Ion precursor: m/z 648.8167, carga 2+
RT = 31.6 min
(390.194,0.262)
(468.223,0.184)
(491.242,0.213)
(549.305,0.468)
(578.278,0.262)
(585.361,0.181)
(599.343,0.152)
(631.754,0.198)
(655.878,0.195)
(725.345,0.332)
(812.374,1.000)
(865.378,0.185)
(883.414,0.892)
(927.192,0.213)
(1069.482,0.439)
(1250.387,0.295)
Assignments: y3 at 390.194 | y4 at 491.242 | y5 at 578.278 | y6 at 725.345 | y7 at 812.374 | y8 at 883.414 | y9 at 1069.482 | b4-NH3 at 468.223
Sequence: LNWASFSTGE[Carbamidomethyl]K
P(correct): 55%
Not ruled out: LNWASFSTGEK[Carbamidomethyl], 15%
Precursor neutral mass: 1295.619 Da

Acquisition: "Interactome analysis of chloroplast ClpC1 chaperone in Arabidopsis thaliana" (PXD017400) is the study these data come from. Sample species: Arabidopsis thaliana. Sample conditions: material: rosette leaf, StrepTactin affinity eluate. Peptides were generated by digestion with trypsin. Acquisition instrument: Q Exactive.